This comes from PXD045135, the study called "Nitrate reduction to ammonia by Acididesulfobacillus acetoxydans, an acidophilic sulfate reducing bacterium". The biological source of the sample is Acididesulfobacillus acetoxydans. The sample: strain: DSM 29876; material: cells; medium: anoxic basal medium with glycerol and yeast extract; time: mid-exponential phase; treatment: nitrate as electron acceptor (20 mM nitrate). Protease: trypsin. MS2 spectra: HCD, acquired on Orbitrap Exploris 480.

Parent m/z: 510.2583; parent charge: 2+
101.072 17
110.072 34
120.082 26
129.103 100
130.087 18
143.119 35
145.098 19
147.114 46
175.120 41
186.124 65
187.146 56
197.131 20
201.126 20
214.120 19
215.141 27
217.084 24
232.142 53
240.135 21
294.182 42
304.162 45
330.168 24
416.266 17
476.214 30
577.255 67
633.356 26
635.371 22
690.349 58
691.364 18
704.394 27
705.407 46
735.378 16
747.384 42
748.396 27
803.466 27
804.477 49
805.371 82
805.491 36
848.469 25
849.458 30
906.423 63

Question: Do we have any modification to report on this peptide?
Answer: No, there is none to report.

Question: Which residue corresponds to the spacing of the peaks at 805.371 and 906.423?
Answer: The spacing comes out at 101.052. That corresponds to threonine (T), residue mass 101.048.

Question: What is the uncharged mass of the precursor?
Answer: 1018.502 Da, where the mass equals 2 times (m/z − 1.00728).

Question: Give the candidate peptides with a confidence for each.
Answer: LTDLTGDER
Reliability: near certain

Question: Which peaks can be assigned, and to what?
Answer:
| m/z | ion |
|---|---|
| 175.120 | y_1 |
| 187.146 | a_2 |
| 197.131 | b_2-H2O |
| 215.141 | b_2 |
| 304.162 | y_2 |
| 330.168 | b_3 |
| 476.214 | y_4 |
| 577.255 | y_5 |
| 690.349 | y_6 |
| 805.371 | y_7 |
| 906.423 | y_8 |

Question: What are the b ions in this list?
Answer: b2 and b3.

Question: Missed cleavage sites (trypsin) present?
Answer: Zero missed sites.

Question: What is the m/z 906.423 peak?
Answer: Identity of m/z 906.423: y_8 - the last 8 residues (TDLTGDER), charge 1+.